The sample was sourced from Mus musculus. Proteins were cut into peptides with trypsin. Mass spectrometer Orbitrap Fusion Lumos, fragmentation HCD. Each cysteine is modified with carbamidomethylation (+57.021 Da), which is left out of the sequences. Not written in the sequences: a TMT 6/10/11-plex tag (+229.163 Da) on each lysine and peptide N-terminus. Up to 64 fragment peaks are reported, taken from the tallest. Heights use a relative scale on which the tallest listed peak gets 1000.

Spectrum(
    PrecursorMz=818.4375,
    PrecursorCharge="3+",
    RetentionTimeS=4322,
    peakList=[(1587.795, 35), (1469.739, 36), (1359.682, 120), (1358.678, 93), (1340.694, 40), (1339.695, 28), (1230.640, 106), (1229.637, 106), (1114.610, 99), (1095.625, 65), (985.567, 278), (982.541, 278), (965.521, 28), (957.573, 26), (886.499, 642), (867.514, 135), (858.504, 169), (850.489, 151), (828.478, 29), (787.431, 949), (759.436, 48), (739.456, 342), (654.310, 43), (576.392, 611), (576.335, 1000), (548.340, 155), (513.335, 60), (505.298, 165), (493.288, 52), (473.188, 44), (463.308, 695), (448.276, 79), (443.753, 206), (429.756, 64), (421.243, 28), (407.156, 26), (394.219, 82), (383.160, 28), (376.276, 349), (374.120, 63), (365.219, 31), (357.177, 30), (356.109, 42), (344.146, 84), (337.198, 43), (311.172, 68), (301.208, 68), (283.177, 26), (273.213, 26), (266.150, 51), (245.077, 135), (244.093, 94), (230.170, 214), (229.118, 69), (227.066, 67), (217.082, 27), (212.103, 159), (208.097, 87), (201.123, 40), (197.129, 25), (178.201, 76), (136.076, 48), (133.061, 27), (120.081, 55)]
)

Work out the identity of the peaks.
376.276: y1; 463.308: y2; 576.392: y3; 739.456: y4; 867.514: y5; 982.541: y6; 1095.625: y7; 1339.695: y9; 301.208: b1; 448.276: b2; 505.298: b3; 576.335: b4; 787.431: b6; 886.499: b7; 985.567: b8; 1114.610: b9; 1229.637: b10; 1358.678: b11; 850.489: y5-17; 965.521: y6-17; 273.213: a1; 548.340: a4; 759.436: a6; 858.504: a7; 957.573: a8; 201.123: int(LS); 212.103: int(PN); 217.082: int(ED-28); 227.066: int(ED-18); 229.118: int(VE); 244.093: int(DQ); 245.077: int(ED); 311.172: int(PNV); 344.146: int(VED); 356.109: int(EDE-18); 357.177: int(IDQ); 374.120: int(EDE); 407.156: int(DQY); 473.188: int(VEDE); 654.310: int(PNVVED); 120.081: imm(F); 136.076: imm(Y); 230.170: cleaved tag; 1230.640: b10 isotope; 1340.694: y9 isotope; 1359.682: b11 isotope

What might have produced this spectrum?
AFGAPNVVEDEIDQYLSK, probability 0.99

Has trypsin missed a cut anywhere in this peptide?
Missed sites: 0.